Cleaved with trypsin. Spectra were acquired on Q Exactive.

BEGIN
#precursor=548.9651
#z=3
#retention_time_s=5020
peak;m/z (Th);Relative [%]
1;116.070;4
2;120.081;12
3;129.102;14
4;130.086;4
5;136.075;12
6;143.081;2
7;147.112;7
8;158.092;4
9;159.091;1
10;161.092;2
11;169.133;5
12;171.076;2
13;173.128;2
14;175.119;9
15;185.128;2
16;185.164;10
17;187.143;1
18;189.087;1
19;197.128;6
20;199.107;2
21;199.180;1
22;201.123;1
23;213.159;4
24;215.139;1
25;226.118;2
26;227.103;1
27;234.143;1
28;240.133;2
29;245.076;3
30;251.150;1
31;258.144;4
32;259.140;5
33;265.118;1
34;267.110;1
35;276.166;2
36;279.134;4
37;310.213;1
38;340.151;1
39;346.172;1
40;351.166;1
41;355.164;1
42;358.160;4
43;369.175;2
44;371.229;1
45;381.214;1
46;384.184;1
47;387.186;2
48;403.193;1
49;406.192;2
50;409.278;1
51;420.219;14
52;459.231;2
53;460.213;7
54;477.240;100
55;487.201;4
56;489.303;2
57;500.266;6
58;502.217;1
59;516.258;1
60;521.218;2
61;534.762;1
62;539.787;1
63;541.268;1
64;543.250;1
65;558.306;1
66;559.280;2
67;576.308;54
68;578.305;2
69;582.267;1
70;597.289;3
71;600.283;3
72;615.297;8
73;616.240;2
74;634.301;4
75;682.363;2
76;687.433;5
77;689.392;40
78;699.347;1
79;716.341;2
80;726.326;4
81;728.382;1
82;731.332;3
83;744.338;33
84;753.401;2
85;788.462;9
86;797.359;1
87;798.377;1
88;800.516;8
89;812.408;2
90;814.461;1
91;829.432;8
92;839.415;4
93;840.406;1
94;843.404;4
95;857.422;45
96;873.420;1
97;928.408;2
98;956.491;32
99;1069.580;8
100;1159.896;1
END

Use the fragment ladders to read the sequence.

Given a precursor m/z of 548.9651 and a charge of 3+, the neutral mass equals 1643.873 Da.

Reading from the C-terminal end, the y series starts at water plus a proton (19.018):
y1 175.119: +156.101 = R
y2 276.166: +101.047 = T
y4 420.219: +144.053 = a gap that may be G + S (this step gives no order)
y5 477.240: +57.021 = G
y6 576.308: +99.068 = V
y7 689.392: +113.084 = L/I
y8 788.462: +99.070 = V
From the last y ion to the whole peptide (MH+): 856.42 = unidentified residues

Series: b; read from: N-terminus; start: a proton (1.007):
b2 258.144: +257.137 = a gap that may be E + K, or R + T (this step gives no order)
b3 387.186: +129.042 = E
b4 500.266: +113.080 = L/I
b5 615.297: +115.031 = D
b6 744.338: +129.041 = E
b7 857.422: +113.084 = L/I
b8 956.491: +99.069 = V
b9 1069.580: +113.089 = L/I

Result: [257.137 Da]ELDELVLVG[144.053 Da]TR, incomplete where a mass is shown. Any L could be I.

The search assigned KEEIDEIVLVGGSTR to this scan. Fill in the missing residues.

257.137 Da is KE, whose residues add up to 257.138.
144.053 Da is GS, whose residues add up to 144.053.
Calculated mass 1643.873 Da; observed 1643.873 Da.

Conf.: high
Explained peaks:
y1: 175.119
y2: 276.166
y4: 420.219
y5: 477.240
y6: 576.308
y7: 689.392
y8: 788.462
b2: 258.144
b3: 387.186
b4: 500.266
b5: 615.297
b6: 744.338
b7: 857.422
b8: 956.491
b9: 1069.580
y1-NH3: 158.092
y2-NH3: 259.140
y3-NH3: 346.172
y4-NH3: 403.193
y5-H2O: 459.231
y5-NH3: 460.213
y6-NH3: 559.280
b2-H2O: 240.133
b3-H2O: 369.175
b5-H2O: 597.289
b6-H2O: 726.326
b7-H2O: 839.415
a6: 716.341
a7: 829.432
ST-CO internal: 161.092
ST-H2O internal: 171.076
IV-CO internal: 185.164
ST internal: 189.087
IV internal: 213.159
DE internal: 245.076
EID-H2O internal: 340.151
EID internal: 358.160
EEID internal: 487.201